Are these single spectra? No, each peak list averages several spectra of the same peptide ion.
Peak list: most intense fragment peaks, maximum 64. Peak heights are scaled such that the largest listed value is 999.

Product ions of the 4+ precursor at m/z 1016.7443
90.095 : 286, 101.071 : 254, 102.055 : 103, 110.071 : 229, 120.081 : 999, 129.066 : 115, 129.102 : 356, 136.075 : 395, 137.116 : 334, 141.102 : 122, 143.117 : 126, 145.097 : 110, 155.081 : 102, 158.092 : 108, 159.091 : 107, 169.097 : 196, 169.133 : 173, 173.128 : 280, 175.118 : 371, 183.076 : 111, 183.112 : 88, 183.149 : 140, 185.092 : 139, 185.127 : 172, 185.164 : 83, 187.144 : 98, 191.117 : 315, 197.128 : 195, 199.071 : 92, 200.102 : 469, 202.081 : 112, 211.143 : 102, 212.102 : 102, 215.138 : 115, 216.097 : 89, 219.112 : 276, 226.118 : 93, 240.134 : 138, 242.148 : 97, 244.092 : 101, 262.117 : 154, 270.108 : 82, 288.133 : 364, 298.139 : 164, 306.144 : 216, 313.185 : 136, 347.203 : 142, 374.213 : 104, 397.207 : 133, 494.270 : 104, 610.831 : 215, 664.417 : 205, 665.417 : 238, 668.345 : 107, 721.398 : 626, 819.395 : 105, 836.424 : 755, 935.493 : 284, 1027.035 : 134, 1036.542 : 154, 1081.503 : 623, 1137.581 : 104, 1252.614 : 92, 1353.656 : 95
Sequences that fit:
1. AFSIGGGQADALMLEKGSSFTLNAGDTATDTTVN[+0.9840]GGLFTAR	0.90
Mods: deamidation on N34; Elemental formula: C174H275N47O63S; Matched intensity: 42%; Cleavages seen: 12 of 40
Ions assigned:
101.071: imm(Q)
102.055: imm(E)
120.081: imm(F)
158.092: y1-17
175.118: y1
191.117: a2
219.112: b2
244.092: internal AGD
288.133: b3-18
306.144: b3
347.203: y3
494.270: y4
721.398: y7
819.395: y8-17
836.424: y8
935.493: y9
1036.542: y10
1137.581: y11
1252.614: y12
1353.656: y13

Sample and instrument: The sample is from Escherichia coli. Dissociation method: HCD.